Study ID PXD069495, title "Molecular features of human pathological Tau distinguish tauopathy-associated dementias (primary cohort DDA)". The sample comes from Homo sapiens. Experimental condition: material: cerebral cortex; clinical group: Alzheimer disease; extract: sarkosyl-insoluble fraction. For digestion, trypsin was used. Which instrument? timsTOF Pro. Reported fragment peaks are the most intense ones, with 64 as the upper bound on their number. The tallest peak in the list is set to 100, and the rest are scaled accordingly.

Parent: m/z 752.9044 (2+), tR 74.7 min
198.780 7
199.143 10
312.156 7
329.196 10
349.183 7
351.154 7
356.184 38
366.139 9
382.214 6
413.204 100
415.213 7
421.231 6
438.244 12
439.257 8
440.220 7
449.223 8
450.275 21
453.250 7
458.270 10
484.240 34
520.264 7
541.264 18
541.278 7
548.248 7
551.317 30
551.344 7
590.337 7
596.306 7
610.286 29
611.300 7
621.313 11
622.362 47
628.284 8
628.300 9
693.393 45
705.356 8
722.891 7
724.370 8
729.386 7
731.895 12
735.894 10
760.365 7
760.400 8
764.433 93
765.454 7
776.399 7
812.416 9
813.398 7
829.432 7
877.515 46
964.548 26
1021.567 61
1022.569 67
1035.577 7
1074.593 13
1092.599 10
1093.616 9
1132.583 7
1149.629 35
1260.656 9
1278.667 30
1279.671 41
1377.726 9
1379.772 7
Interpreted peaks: 450.275: y4, 551.317: y5 +T, 622.362: y6 +A, 693.393: y7 +A, 764.433: y8 +A, 877.515: y9 +I, 439.257: y9^2+, 964.548: y10 +S, 1021.567: y11 +G, 1092.599: y12 +A, 1149.629: y13 +G, 1278.667: y14 +E, 1377.726: y15 +V, 356.184: b3 +[+26.0157]-TVE, 413.204: b4 +G, 484.240: b5 +A, 541.264: b6 +G, 628.300: b7 +S, 812.416: b9 +IA, 1074.593: y12-18, 1132.583: y13-17, 1260.656: y14-18, 610.286: b7-18, 199.143: a2, 1022.569: y11 isotope, 1279.671: y14 isotope
Possible identities: {"[+26.0157]-TVEGAGSIAAATGFVK": 0.90}
Theoretical neutral mass: 1503.7933 Da
Error: +0.6 ppm
Share of listed intensity explained: 74%
Source protein: Alpha-synuclein (SNCA, P37840)
Organism: Homo sapiens
Measured neutral mass: 1503.794 Da
Residues whose order the peaks leave open: G13-K16